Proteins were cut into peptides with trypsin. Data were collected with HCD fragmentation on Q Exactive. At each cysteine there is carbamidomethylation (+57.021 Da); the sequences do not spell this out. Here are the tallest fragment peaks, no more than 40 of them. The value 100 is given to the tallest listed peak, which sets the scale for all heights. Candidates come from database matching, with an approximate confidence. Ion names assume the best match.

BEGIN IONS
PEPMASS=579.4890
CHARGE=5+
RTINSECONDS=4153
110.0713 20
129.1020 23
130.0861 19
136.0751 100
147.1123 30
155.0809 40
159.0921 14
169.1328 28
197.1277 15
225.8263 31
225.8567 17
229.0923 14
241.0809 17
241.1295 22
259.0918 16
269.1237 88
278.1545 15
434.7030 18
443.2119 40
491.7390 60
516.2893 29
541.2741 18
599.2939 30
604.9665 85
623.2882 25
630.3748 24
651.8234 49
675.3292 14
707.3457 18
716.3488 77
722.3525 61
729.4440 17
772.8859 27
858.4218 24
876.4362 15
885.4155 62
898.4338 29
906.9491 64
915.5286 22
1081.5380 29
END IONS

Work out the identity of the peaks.
110.07 → H immonium
129.10 → y_1-H2O+
130.09 → y_1-NH3+
136.08 → Y immonium
147.11 → y_1+
155.08 → internal-PG
159.09 → W immonium
169.13 → internal-PV-CO
197.13 → internal-PV
229.09 → b_2+
241.08 → internal-EE-H2O
259.09 → internal-EE
269.12 → internal-PGN
278.15 → y_2+
434.70 → b_8-NH3++
443.21 → b_8++
491.74 → b_9++
541.27 → b_10++
604.97 → y_15+++
623.29 → b_6+
630.37 → y_5+
651.82 → y_10++
675.33 → b_13++
707.35 → y_11-H2O++
716.35 → y_11++
722.35 → b_7+
729.44 → y_6+
772.89 → y_12++
858.42 → y_14++
885.42 → b_8+
898.43 → y_15-NH3++
906.95 → y_15++
915.53 → y_7+
1081.54 → b_10+

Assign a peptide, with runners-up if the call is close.
NNASHVVYPVPGNLEEEEWVRPVMK
Estimated probability: 99%